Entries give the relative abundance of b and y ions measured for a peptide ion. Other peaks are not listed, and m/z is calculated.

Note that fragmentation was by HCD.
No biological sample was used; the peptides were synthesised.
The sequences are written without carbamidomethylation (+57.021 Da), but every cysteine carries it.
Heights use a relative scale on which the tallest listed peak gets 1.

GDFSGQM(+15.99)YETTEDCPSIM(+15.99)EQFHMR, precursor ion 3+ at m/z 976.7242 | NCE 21
320.124;0.20[b3+]  407.156;0.22[b4+]
497.715;0.18[y7++]  554.257;0.14[y8++]
592.236;0.14[b6+]  646.300;0.46[y10++]
726.315;0.27[y11++]  739.272;0.33[b7+]
783.829;0.16[y12++]  898.874;0.32[y14++]
902.335;0.18[b8+]  949.398;0.83[y15++]
994.423;0.18[y7+]  1013.919;0.62[y16++]
1095.450;1.00[y17++]  1168.968;0.67[y18++]
1232.997;0.29[y19++]  1261.508;0.46[y20++]
1305.024;0.29[y21++]

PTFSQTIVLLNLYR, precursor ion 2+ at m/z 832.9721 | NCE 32
175.119;0.20[y1+]  199.108;0.41[b2+]
338.182;0.06[y2+]  433.208;0.08[b4+]
561.267;0.08[b5+]  565.309;0.22[y4+]
678.393;0.39[y5+]  791.477;0.56[y6+]
890.546;1.00[y7+]  1003.630;0.71[y8+]
1104.678;0.96[y9+]  1232.736;0.41[y10+]
1319.768;0.55[y11+]  1466.837;0.31[y12+]

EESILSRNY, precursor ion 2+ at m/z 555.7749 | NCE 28
182.081;0.37[y1+]  259.092;0.12[b2+]
296.124;0.04[y2+]  326.674;0.04[y5++]
346.124;0.08[b3+]  383.216;0.03[y6++]
452.225;0.06[y3+]  459.209;0.05[b4+]
539.257;0.67[y4+]  652.341;1.00[y5+]
765.425;0.20[y6+]  852.457;0.45[y7+]
929.469;0.06[b8+]

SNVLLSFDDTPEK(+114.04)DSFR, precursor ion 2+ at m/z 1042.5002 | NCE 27
175.119;0.06[y1+]  202.082;0.38[b2+]
301.151;0.90[b3+]  322.187;0.03[y2+]
409.219;0.18[y3+]  414.235;0.65[b4+]
524.246;0.09[y4+]  527.319;0.28[b5+]
614.351;0.11[b6+]  735.828;0.03[y11++]
766.384;0.12[y5+]  779.344;0.12[y12++]
835.886;0.15[y13++]  892.429;0.21[y14++]
941.963;0.03[y15++]  992.480;0.67[y7+]
1092.521;0.10[b10+]  1093.527;0.35[y8+]
1208.554;0.29[y9+]  1323.581;0.55[y10+]
1470.650;0.48[y11+]  1557.682;1.00[y12+]
1670.766;0.27[y13+]  1675.781;0.03[b14+]
1783.850;0.07[y14+]

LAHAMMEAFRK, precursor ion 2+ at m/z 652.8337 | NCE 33
147.113;0.37[y1+]  185.128;0.05[b2+]
303.214;0.03[y2+]  322.187;0.64[b3+]
393.224;0.26[b4+]  521.319;0.13[y4+]
524.265;0.11[b5+]  560.773;1.00[y9++]
579.781;0.05[b10++]  596.292;0.26[y10++]
650.362;0.17[y5+]  655.305;0.04[b6+]
781.403;0.30[y6+]  784.348;0.18[b7+]
855.385;0.22[b8+]  912.443;0.68[y7+]
983.480;0.81[y8+]  1120.539;0.07[y9+]
1191.576;0.04[y10+]

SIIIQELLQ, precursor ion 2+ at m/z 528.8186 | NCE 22
147.076;0.41[y1+]  201.123;0.45[b2+]
260.160;0.11[y2+]  314.207;0.36[b3+]
427.292;0.21[b4+]  684.393;0.38[b6+]
797.477;1.00[b7+]  910.561;0.50[b8+]

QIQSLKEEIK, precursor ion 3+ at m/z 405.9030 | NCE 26
147.113;0.60[y1+]  242.150;0.10[b2+]
260.197;0.85[y2+]  323.692;0.23[y5++]
380.234;0.19[y6++]  389.239;0.08[y3+]
423.750;1.00[y7++]  487.779;0.44[y8++]
518.282;0.42[y4+]  535.298;0.19[b9++]
544.322;0.21[y9++]  646.377;0.44[y5+]
759.461;0.08[y6+]  846.493;0.17[y7+]

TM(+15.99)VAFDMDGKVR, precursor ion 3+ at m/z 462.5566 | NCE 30
175.119;0.29[y1+]  230.156;0.44[y4++]
249.090;0.72[b2+]  274.187;0.32[y2+]
287.669;0.14[y5++]  348.159;0.19[b3+]
353.189;0.37[y6++]  402.282;0.08[y3+]
410.703;0.33[y7++]  419.196;0.12[b4+]
459.304;0.74[y4+]  484.237;0.76[y8++]
519.755;1.00[y9++]  569.290;0.54[y10++]
574.331;0.80[y5+]  642.807;0.07[y11++]
681.291;0.06[b6+]  705.371;0.45[y6+]
820.398;0.77[y7+]  967.467;0.50[y8+]
1038.504;0.25[y9+]

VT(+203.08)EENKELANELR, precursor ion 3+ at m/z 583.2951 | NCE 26
175.119;0.09[y1+]  288.203;0.41[y2+]
417.246;0.05[y3+]  531.289;0.20[y4+]
543.799;0.19[y9++]  602.326;0.35[y5+]
608.320;0.21[y10++]  672.841;1.00[y11++]
715.410;0.25[y6+]  844.452;0.40[y7+]
972.547;0.16[y8+]  1086.590;0.21[y9+]

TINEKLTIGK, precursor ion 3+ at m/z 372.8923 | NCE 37
147.113;0.61[y1+]  159.113;0.21[y3++]
204.134;1.00[y2+]  215.139;0.20[b2+]
317.218;0.27[y3+]  329.182;0.03[b3+]
330.226;0.02[y6++]  418.266;0.31[y4+]
451.769;0.02[y8++]  457.271;0.02[b8++]
531.350;0.27[y5+]  586.320;0.07[b5+]
659.445;0.20[y6+]  699.404;0.03[b6+]
788.488;0.04[y7+]

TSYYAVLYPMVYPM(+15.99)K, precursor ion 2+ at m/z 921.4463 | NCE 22
147.113;0.01[y1+]  352.150;0.09[b3+]
391.201;0.35[y3+]  515.214;0.07[b4+]
554.264;0.25[y4+]  586.251;0.19[b5+]
653.333;0.02[y5+]  685.319;0.35[b6+]
745.875;0.02[y12++]  784.373;0.02[y6+]
798.403;0.32[b7+]  827.406;0.02[y13++]
881.426;0.97[y7+]  961.467;0.29[b8+]
1044.489;1.00[y8+]  1058.519;0.01[b9+]
1157.573;0.68[y9+]  1256.642;0.32[y10+]
1288.628;0.07[b11+]  1327.679;0.16[y11+]
1451.692;0.05[b12+]  1490.742;0.05[y12+]